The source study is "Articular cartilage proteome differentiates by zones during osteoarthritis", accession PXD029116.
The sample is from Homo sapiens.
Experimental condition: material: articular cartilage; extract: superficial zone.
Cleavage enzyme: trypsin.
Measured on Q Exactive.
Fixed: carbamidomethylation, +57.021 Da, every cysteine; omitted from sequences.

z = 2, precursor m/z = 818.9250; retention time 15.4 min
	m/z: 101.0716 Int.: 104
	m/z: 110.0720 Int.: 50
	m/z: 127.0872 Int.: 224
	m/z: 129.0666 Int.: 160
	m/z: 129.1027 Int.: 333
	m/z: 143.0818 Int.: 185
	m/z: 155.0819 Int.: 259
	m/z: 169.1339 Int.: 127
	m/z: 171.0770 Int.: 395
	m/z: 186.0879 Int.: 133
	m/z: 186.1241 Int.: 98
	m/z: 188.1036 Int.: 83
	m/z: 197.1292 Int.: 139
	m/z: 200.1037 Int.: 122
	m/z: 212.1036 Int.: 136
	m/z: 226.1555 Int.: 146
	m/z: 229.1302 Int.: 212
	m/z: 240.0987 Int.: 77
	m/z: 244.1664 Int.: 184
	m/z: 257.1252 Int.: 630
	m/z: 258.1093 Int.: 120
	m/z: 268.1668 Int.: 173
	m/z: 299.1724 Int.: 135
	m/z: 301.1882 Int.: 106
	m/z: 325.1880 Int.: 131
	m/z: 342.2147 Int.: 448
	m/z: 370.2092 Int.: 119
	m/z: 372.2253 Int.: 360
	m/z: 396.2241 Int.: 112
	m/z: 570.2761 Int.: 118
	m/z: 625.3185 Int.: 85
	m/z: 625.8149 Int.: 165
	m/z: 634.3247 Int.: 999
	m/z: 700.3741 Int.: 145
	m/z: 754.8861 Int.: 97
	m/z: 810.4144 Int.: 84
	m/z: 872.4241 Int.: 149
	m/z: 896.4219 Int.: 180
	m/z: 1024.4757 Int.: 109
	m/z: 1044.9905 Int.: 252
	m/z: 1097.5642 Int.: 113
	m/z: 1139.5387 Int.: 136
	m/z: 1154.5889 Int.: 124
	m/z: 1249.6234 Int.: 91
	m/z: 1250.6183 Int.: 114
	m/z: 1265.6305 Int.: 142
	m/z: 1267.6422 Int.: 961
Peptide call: GAAGLP(ox)GPKGDRGDAGPK
Probability correct: 90%
Elemental formula: C68H113N23O24
Precursor error: +1.6 ppm
Intensity explained: 77%
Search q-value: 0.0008
From protein: Collagen alpha-1(I) chain (COL1A1, P02452)
Precursor neutral mass: 1635.835 Da
Order not fixed by the main ion series: G1-A2, P8-K9, G10-D11, R12-D14, P17-K18
Ions assigned: 244.17: y2; 301.19: y3; 372.23: y4; 700.37: y7; 872.42: y9; 1097.56: y11; 1154.59: y12; 1267.64: y13; 634.32: y13++; 129.07: b2; 200.10: b3; 257.13: b4; 370.21: b5; 1265.63: b14; 129.10: y1-H2O; 226.16: y2-H2O; 1249.62: y13-H2O; 1250.62: y13-NH3; 625.32: y13-H2O++; 625.81: y13-NH3++; 101.07: a2; 229.13: a4; 342.21: a5; 810.41: precursor-NH3++; 127.09: internal GP-CO; 143.08: internal AA; 155.08: internal GP; 171.08: internal P(ox)G; 186.12: internal KG; 396.22: internal P(ox)GPK